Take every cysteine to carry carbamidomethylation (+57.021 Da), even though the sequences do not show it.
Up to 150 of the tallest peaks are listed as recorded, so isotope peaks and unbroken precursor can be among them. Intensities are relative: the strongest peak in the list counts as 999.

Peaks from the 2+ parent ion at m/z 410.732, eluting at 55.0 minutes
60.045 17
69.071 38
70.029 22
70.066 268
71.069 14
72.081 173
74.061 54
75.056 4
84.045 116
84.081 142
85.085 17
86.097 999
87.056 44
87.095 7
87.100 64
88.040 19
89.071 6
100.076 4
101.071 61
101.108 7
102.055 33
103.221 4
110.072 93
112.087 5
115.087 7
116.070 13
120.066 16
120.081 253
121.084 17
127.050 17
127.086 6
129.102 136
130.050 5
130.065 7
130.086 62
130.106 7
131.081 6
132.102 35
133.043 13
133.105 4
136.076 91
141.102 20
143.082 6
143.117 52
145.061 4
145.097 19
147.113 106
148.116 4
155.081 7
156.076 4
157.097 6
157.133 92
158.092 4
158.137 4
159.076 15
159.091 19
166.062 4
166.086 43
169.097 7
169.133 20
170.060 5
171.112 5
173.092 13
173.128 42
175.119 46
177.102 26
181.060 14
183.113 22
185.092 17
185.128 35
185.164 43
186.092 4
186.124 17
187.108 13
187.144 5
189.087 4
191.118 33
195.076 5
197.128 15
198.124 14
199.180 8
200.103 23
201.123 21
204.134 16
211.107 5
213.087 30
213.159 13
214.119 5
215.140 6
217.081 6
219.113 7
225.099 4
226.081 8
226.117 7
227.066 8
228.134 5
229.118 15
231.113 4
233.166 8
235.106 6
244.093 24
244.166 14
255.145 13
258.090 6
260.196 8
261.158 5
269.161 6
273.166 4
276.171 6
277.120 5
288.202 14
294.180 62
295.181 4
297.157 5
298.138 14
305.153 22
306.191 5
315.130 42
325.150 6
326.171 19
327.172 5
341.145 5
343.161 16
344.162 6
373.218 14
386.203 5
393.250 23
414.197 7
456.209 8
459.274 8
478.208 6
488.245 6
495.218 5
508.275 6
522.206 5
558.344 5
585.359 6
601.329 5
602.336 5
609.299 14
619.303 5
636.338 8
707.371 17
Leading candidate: IAQDVFK 95%
Elemental formula: C38H61N9O11; Monoisotopic mass: 819.4491 Da; Share of listed intensity explained: 58%; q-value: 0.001; Protein match: Arachidonate--CoA ligase (slc27a4, Q567D7); Location: 473-479; Residues the ladder does not order: none
Ions assigned:
L/I immonium 86.097
F immonium 120.081
V immonium 72.081
K-17 immonium 84.081
y1-18 129.102
Q-17 immonium 84.045
y1 147.113
a2 157.133
L/I immonium isotope 87.100
y2 294.180
y1-17 130.086
Q immonium 101.071
internal AQD 315.130
b2 185.128
internal QD 244.093
internal AQ 200.103
y3 393.250
D immonium 88.040
K-17 immonium isotope 85.085
F immonium isotope 121.084
y6 707.371
internal QDV 343.161
y5 636.338
internal AQDV 414.197
K immonium 101.108
y4 508.275
internal QDV isotope 344.162
y2-18 276.171
y5-17 619.303
y1 isotope 148.116
y2 isotope 295.181
a2 isotope 158.137

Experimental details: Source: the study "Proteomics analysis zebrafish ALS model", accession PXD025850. Organism: Danio rerio. Recorded for this sample: material: whole larvae; time: 6 days post fertilization. Protein digestion was performed with trypsin. The peptides were measured on Q Exactive.